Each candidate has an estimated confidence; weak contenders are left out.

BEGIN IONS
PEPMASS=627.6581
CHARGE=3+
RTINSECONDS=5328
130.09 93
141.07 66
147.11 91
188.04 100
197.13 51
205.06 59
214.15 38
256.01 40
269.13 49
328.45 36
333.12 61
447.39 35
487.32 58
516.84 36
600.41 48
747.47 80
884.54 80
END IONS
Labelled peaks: 147.11 = y1 | 600.41 = y6 | 747.47 = y7 | 884.54 = y8 | 205.06 = b2 | 333.12 = b3 | 130.09 = y1-17 | 141.07 = b2-64 | 269.13 = b3-64
Putative peptide: GM[+15.9949]QLSETAYHFLGGLIK
Confidence: 0.90
Mods: oxidation on M2
Molecular formula: C85H133N21O25S
Calculated mass: 1879.9502 Da
Precursor error: +1.2 ppm
Cleavages seen: 6 of 16
Protein match: Glutamine synthetase (glnA, A0A0H2UNQ5)
Position in protein: 268-284

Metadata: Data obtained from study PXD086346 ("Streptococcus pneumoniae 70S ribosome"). Species sampled: Streptococcus pneumoniae TIGR4. Sample details: strain: TIGR4; material: purified 70S ribosome; extract: in-gel trypsin digest, three gel slices. For digestion, trypsin was used. The mass spectrometer used for acquisition was Q Exactive HF.